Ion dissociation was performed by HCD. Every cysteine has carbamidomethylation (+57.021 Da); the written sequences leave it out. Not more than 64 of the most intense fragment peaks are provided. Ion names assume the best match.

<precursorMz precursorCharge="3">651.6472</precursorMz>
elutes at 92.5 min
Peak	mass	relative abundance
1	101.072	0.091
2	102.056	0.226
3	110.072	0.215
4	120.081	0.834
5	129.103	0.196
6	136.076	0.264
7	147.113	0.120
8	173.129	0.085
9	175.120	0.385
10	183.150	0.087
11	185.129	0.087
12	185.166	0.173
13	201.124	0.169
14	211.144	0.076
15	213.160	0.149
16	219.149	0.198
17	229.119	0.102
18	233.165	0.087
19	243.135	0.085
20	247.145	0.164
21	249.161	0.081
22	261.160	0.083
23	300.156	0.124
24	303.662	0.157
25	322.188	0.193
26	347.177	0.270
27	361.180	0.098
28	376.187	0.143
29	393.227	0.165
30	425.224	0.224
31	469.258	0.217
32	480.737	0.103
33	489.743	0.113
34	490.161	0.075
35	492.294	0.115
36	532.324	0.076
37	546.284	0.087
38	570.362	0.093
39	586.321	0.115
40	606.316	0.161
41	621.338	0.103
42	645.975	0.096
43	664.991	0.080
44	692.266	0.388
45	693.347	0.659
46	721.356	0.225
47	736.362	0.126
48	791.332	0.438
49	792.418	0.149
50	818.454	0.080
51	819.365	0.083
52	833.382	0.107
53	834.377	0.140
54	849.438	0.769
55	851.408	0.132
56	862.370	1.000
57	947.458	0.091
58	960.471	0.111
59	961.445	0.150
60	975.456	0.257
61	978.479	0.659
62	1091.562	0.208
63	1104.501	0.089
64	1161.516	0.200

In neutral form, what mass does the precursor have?
Using (m/z − 1.00728) × 3, the mass is 1951.920 Da.

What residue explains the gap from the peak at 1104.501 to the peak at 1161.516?
The spacing comes out at 57.015. That corresponds to glycine (G), residue mass 57.021.

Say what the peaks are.
175.120 y1+ +R, 322.188 y2+ +F, 469.258 y3+ +F, 606.316 y4+ +H, 303.662 y4++, 693.347 y5+ +S, 347.177 y5++, 792.418 y6+ +V, 849.438 y7+ +G, 425.224 y7++, 978.479 y8+ +E, 489.743 y8++, 1091.562 y9+ +L, 546.284 y9++, 692.266 b5+, 791.332 b6+ +V, 862.370 b7+ +A, 975.456 b8+ +L, 1104.501 b9+ +E, 1161.516 b10+ +G, 960.471 y8-H2O+, 961.445 y8-NH3+, 480.737 y8-H2O++, 834.377 a7+, 947.458 a8+, 645.975 parent-NH3+++, 185.129 int(AL), 243.135 int(LE), 300.156 int(LEG), 102.056 E immonium, 110.072 H immonium, 120.081 F immonium

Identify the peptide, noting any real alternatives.
(carb)-FDRDDVALEGVSHFFR
Match probability: 0.99
Lower-ranked matches: none

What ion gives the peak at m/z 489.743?
Identity of m/z 489.743: y8++ - the last 8 residues (EGVSHFFR), charge 2+.

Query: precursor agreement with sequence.
Compared with the calculated m/z (651.6465), the error amounts to +1.1 ppm.